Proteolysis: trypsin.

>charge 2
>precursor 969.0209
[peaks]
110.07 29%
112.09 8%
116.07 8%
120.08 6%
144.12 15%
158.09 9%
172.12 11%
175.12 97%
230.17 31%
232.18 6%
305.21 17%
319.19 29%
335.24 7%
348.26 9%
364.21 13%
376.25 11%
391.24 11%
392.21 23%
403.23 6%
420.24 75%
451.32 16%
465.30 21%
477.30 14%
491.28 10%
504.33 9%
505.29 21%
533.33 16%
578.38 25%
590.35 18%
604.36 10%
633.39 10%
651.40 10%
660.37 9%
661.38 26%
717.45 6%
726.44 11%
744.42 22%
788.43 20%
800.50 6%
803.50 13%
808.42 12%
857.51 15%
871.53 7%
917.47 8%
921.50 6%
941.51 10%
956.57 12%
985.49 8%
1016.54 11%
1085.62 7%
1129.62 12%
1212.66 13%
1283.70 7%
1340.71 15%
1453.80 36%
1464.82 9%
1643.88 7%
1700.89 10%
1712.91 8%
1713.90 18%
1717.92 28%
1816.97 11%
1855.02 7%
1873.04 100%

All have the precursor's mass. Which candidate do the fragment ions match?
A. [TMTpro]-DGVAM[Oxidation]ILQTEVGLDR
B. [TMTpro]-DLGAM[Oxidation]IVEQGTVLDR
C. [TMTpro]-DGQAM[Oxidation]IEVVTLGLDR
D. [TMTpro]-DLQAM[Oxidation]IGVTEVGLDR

[TMTpro]-DLGAM[Oxidation]IVEQGTVLDR, option B. b and y ions matched: 4 for A, 13 for B, 3 for C and 5 for D.

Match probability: 0.99
Peak labels: y1 (175.12); b1 (420.24); y14-64 (1453.80); b4 (661.38); b5-64 (744.42); y7 (788.43); b3 (590.35); tag ion (305.21); b2 (533.33); b6-64 (857.51); y13-64 (1340.71); y11-64 (1212.66); b5 (808.42); y10 (1129.62); b7-64 (956.57); y9 (1016.54); a4 (633.39); y1-17 (158.09); y6 (660.37); imm R-17 (112.09); y8 (917.47); b8-64 (1085.62); y12-64 (1283.70); y3 (403.23); b6 (921.50)